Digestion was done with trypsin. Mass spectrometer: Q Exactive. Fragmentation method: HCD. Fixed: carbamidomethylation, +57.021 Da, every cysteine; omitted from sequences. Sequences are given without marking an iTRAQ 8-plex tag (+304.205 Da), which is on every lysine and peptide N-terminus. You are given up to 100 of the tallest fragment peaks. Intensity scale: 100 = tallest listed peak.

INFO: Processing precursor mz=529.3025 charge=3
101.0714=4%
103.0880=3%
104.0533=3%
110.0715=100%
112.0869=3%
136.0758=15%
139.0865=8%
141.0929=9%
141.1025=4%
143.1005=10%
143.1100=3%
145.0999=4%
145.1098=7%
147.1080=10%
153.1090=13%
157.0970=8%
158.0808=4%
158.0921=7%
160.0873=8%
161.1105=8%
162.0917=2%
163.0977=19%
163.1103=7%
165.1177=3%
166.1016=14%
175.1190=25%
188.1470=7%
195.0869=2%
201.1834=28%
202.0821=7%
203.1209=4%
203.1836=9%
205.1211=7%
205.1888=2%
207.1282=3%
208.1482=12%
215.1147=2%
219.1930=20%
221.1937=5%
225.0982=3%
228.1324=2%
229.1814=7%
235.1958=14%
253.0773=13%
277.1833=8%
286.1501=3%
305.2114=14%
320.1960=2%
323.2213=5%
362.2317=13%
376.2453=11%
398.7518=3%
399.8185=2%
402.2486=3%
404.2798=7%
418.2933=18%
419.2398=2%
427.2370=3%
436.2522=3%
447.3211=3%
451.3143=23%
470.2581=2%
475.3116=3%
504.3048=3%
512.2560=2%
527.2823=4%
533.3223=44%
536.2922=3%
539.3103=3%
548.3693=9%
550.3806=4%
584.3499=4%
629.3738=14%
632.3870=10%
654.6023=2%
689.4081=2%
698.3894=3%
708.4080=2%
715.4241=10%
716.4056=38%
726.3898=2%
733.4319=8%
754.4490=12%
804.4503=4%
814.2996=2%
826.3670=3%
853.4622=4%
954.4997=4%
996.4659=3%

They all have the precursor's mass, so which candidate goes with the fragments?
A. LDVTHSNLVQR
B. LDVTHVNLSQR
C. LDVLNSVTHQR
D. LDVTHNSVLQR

A fits best. How many b and y ions match? 12 for A, 9 for B, 5 for C and 10 for D.

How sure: confident, 99%
Ions assigned: 101.0714 [immonium Q], 110.0715 [immonium H], 112.0869 [immonium R-NH3], 158.0921 [y1-NH3], 175.1190 [y1], 286.1501 [y2-NH3], 305.2114 [intact tag], 402.2486 [y3], 418.2933 [b1], 427.2370 [y7^2+], 470.2581 [b6-H2O^2+], 527.2823 [b7-H2O^2+], 533.3223 [b2], 536.2922 [b7^2+], 629.3738 [y5], 632.3870 [b3], 698.3894 [y6-H2O], 715.4241 [b4-H2O], 716.4056 [y6], 733.4319 [b4], 853.4622 [y7], 954.4997 [y8]